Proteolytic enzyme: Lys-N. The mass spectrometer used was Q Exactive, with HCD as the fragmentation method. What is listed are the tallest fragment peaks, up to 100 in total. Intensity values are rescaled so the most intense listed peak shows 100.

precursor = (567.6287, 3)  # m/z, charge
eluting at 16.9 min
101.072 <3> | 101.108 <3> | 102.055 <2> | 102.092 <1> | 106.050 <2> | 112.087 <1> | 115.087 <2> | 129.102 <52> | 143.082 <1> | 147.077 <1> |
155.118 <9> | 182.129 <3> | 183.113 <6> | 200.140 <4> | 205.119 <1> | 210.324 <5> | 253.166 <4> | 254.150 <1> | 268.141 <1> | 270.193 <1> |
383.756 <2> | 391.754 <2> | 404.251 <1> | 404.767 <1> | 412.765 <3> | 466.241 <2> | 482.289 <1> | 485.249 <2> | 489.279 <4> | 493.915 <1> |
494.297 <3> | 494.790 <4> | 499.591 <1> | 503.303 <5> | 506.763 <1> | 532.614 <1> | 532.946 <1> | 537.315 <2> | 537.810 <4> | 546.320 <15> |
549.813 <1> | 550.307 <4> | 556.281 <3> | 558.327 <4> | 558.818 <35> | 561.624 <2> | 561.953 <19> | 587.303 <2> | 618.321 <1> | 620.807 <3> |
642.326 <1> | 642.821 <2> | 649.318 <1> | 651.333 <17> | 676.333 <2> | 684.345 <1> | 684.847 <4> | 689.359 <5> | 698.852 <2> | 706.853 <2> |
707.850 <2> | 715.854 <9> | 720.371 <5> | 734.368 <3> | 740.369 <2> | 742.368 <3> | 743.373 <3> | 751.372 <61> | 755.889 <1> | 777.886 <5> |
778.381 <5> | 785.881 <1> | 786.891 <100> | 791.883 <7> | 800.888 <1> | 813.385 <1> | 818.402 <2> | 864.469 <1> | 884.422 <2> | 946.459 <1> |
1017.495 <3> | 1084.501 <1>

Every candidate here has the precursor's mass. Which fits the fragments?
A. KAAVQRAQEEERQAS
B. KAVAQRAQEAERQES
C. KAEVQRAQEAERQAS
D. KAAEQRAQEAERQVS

Which one? D, KAAEQRAQEAERQVS. Series b and y, matched ions: 6 for A, 4 for B, 5 for C and 16 for D.

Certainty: firm, 99%
Ions assigned: 101.072 (Imm-Q), 101.108 (a1), 102.055 (Imm-E), 106.050 (y1), 112.087 (Imm-R-NH3), 115.087 (internal AA-CO), 143.082 (internal AA), 182.129 (b2-H2O), 183.113 (b2-NH3), 200.140 (b2), 205.119 (y2), 253.166 (b3-H2O), 254.150 (b3-NH3), 485.249 (internal AEQR), 489.279 (y4), 506.763 (b9²⁺), 561.624 (prec-H2O³⁺), 561.953 (prec-NH3³⁺), 587.303 (y10²⁺), 618.321 (y5), 642.326 (y11-H2O²⁺), 642.821 (y11-NH3²⁺), 651.333 (y11²⁺), 676.333 (b12-NH3²⁺), 684.847 (b12²⁺), 689.359 (y6), 706.853 (y12-H2O²⁺), 715.854 (y12²⁺), 740.369 (b13-NH3²⁺), 742.368 (y13-H2O²⁺), 751.372 (y13²⁺), 777.886 (y14-H2O²⁺), 778.381 (y14-NH3²⁺), 786.891 (y14²⁺), 818.402 (y7), 946.459 (y8), 1017.495 (y9)